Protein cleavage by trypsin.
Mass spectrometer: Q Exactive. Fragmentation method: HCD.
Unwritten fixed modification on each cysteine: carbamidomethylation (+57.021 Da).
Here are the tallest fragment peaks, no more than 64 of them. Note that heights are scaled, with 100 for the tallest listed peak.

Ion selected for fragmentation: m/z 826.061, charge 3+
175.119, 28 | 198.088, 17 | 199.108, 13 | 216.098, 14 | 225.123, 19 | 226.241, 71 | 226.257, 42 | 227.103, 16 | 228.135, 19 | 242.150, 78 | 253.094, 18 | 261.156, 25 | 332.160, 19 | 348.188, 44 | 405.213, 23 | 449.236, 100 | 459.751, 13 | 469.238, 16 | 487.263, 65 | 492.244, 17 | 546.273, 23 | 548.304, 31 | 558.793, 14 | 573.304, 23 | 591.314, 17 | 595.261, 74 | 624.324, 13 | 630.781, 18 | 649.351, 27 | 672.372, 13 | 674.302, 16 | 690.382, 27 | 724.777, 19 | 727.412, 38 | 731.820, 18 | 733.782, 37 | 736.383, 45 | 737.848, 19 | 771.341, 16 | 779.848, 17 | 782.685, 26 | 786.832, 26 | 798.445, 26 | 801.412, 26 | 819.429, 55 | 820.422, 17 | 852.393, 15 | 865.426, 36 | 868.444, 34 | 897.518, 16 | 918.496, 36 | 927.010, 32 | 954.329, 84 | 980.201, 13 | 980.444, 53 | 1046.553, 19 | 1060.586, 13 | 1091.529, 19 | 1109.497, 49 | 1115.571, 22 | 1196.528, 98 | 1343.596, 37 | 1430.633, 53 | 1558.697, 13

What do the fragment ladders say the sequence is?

Precursor m/z = 826.061, charge = 3+, neutral mass = 2475.161 Da.

y series, C-terminal residue first, counted from water plus a proton (19.018):
y2 261.156: +242.138 = a mass that would fit E + L/I, or K + N
y3 348.188: +87.032 = S
y4 449.236: +101.048 = T
y5 548.304: +99.068 = V
y6 649.351: +101.047 = T
y7 736.383: +87.032 = S
y8 865.426: +129.043 = E
y10 1109.497: +244.071 = a mass that would fit D + E, or M(+15.99) + P
y11 1196.528: +87.031 = S
y12 1343.596: +147.068 = F
y13 1430.633: +87.037 = S
y14 1558.697: +128.064 = Q
Subtracting the last y ion from MH+: 917.47 = an open gap

The b ladder begins at 1.007 (a proton) and is read from the N-terminus:
b2 242.150: +241.143 = a mass that would fit L/I + Q
b3 405.213: +163.063 = Y
b4 492.244: +87.031 = S
b5 591.314: +99.070 = V
b6 690.382: +99.068 = V
b7 819.429: +129.047 = E
b8 918.496: +99.067 = V
b9 1046.553: +128.057 = Q

Together the steps give [241.143 Da]YSVVEVQSFS[244.071 Da]ESTVTS[242.138 Da], with each open stretch written as its mass.

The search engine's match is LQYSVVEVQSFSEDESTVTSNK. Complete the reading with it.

241.143 = LQ (calculated 241.143)
244.071 = ED (calculated 244.070)
242.138 = NK (calculated 242.138)
Calculated mass 2475.165 Da; observed 2475.161 Da.

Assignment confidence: 99%
Annotation: y4 at 449.236; y11 at 1196.528; b2 at 242.150; b7 at 819.429; y13 at 1430.633; y10 at 1109.497; y7 at 736.383; y3 at 348.188; y12 at 1343.596; b8 at 918.496; y8 at 865.426; y5 at 548.304; y6 at 649.351; b6 at 690.382; b7-H2O at 801.412; y2 at 261.156; b5-H2O at 573.304; b3 at 405.213; b10-H2O at 1115.571; y4++ at 225.123; int(VQ) at 228.135; b9 at 1046.553; b4 at 492.244; int(QS-H2O) at 198.088; b5 at 591.314; y14++ at 779.848; y14-NH3++ at 771.341; int(QS) at 216.098; y14 at 1558.697; b6-H2O at 672.372